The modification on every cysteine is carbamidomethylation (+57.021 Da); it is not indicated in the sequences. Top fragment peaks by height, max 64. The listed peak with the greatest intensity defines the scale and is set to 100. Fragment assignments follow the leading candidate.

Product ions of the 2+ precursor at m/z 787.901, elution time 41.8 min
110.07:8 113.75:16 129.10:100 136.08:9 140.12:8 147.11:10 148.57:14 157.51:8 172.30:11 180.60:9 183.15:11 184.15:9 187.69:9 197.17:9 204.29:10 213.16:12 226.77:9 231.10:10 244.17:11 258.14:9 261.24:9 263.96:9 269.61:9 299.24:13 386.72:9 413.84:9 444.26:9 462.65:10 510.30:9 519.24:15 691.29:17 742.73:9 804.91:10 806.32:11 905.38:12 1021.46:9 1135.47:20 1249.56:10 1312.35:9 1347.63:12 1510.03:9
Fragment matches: 147.11 y1+ +K, 519.24 y5+, 691.29 y7+ +GD, 806.32 y8+ +N[Deamidated], 905.38 y9+ +V, 1135.47 y11+ +TE, 1347.63 y13+ +VI, 129.10 y1-H2O+, 258.14 y2-H2O+, 299.24 a3+
Candidate sequences:
* KVVITEVN[Deamidated]GDAGDEK (prob. 0.99)
Modified residues: deamidation on N8
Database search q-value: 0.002
Order not shown by the fragments: K1-V2, V3-I4, T5-E6, G9-D10, A11-E14

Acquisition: Digestion was done with trypsin. Data were collected on Q Exactive.